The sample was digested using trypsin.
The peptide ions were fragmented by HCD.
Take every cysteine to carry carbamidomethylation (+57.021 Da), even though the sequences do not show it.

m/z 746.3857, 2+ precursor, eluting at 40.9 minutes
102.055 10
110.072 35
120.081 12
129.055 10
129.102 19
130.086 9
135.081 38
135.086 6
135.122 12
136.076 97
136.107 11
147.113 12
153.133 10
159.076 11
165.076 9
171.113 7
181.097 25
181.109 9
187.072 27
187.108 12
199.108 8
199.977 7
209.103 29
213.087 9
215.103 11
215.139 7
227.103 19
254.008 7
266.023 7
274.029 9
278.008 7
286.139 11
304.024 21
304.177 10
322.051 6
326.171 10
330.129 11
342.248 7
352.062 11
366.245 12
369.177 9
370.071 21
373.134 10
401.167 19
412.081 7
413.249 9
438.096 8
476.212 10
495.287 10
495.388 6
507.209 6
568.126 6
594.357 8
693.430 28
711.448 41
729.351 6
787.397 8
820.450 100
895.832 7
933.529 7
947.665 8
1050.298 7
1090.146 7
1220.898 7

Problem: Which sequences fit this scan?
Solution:
- ADVDASLPEVEGGVK(+6.02) (99%)

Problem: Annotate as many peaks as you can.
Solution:
y8 820.450
b2 187.072
b4 401.167
y4 366.245
y1-H2O 135.122
a2 159.076
b3 286.139
internal DVD 330.129
y1-NH3 136.107
y1 153.133
imm(E) 102.055
internal PEV 326.171
y5 495.287
y6 594.357
y9 933.529

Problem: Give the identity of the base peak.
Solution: The m/z 820.450 peak is y8, meaning the last 8 residues (PEVEGGVK), charge 1+.

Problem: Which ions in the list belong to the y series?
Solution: y1, y4, y5, y6, y8 and y9.

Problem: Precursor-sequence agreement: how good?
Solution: Calculated m/z: 746.3853; error: +0.6 ppm.

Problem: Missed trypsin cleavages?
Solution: None present.